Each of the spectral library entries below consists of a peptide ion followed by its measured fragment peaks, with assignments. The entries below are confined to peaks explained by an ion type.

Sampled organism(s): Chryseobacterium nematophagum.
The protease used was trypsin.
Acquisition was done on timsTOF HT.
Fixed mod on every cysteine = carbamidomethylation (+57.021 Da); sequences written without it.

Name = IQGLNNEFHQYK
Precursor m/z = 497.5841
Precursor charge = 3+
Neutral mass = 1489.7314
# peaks
- 310.17  9% = y2+
- 421.21  10% = y3-NH3+
- 438.24  18% = y3+
- 575.29  43% = y4+
- 576.26  4% = internal-FHQY
- 588.28  4% = y9-NH3++
- 623.31  4% = b6-NH3+
- 680.32  16% = y11-H2O++
- 680.82  54% = y11-NH3++
- 722.36  47% = y5+
- 851.41  10% = y6+
- 948.42  11% = y7-NH3+
- 965.45  40% = y7+
- 1062.47  8% = y8-NH3+
- 1079.49  56% = y8+
- 1192.58  13% = y9+
- 1232.57  22% = y10-NH3+
- 1249.60  81% = y10+
- 1360.64  100% = y11-NH3+
- 1377.66  22% = y11+
ID confidence: secure

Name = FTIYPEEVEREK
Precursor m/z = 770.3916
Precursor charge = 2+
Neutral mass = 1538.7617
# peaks
- 231.11  2% = b2-H2O+
- 344.20  16% = b3-H2O+
- 362.21  3% = b3+
- 432.26  2% = y3+
- 497.28  10% = a4+
- 525.27  4% = b4+
- 561.30  2% = y4+
- 646.33  4% = y10++
- 660.36  2% = y5+
- 789.41  5% = y6+
- 918.45  5% = y7+
- 997.49  3% = y8-H2O+
- 1015.51  100% = y8+
- 1160.56  1% = y9-H2O+
- 1178.57  44% = y9+
- 1291.65  7% = y10+
- 1392.71  5% = y11+
- 1539.77  54% = precursor+
ID confidence: secure